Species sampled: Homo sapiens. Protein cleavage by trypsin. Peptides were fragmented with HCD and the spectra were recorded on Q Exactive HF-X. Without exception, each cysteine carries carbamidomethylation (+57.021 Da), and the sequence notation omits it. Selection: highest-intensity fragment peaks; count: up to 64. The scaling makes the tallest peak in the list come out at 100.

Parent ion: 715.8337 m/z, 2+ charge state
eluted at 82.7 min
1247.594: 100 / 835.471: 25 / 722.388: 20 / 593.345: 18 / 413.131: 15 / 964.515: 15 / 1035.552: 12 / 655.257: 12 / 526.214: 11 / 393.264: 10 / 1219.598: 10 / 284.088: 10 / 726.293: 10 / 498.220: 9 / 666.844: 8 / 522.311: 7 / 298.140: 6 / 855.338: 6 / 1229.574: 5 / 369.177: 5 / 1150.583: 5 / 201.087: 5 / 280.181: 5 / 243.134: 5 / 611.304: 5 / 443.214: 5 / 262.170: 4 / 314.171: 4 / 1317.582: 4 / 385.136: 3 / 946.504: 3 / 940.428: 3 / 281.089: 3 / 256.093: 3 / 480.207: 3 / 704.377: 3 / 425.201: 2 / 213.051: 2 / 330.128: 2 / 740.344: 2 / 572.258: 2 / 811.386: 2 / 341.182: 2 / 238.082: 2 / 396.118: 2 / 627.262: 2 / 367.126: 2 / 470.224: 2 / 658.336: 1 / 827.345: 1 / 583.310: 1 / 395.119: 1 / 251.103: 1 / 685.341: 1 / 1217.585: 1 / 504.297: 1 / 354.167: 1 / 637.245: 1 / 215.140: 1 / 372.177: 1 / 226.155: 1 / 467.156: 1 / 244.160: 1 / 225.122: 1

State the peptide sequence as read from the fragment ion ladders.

The uncharged mass of the precursor at m/z 715.8337 (2+) is 1429.653 Da.

y ladder (C-terminus first), start = water + proton (19.018):
y(n) 280.181: +261.163 = a gap, not read here
y(n) 393.264: +113.083 = L/I
y(n) 522.311: +129.047 = E
y(n) 593.345: +71.034 = A
y(n) 722.388: +129.043 = E
y(n) 835.471: +113.083 = L/I
y(n) 964.515: +129.044 = E
y(n) 1035.552: +71.037 = A
y(n) 1150.583: +115.031 = D
y(n) 1317.582: +166.999 = S(+79.97)
From the last y ion up to MH+: 113.08 = L/I

b series, N-terminal residue first, counted from a proton (1.007):
b(n) 281.089: +280.082 = a gap, not read here
b(n) 396.118: +115.029 = D
b(n) 467.156: +71.038 = A

Reading, N- to C-terminus: LS[Phospho]DAELEAEL{261.163} (unresolved stretches are given as masses). Each L may be isoleucine.

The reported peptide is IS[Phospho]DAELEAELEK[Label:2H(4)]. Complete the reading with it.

261.163 Da is EK[Label:2H(4)], whose residues add up to 261.163.
Total: 1429.653 Da calculated, 1429.653 Da from the precursor.

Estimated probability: 99%
Interpreted peaks: 280.181: y2, 393.264: y3, 522.311: y4, 593.345: y5, 722.388: y6, 835.471: y7, 964.515: y8, 1035.552: y9, 1150.583: y10, 1317.582: y11, 281.089: b2, 396.118: b3, 467.156: b4, 262.170: y2-H2O, 504.297: y4-H2O, 704.377: y6-H2O, 946.504: y8-H2O, 1219.598: y11-H3PO4, 298.140: b3-H3PO4, 369.177: b4-H3PO4, 498.220: b5-H3PO4, 611.304: b6-H3PO4, 740.344: b7-H3PO4, 811.386: b8-H3PO4, 940.428: b9-H3PO4, 666.844: prec-H3PO4^2+, 201.087: int. AE, 215.140: int. EL-CO, 225.122: int. EL-H2O, 243.134: int. EL, 314.171: int. AEL, 330.128: int. EAE, 354.167: int. ELE-H2O, 372.177: int. ELE, 443.214: int. AELE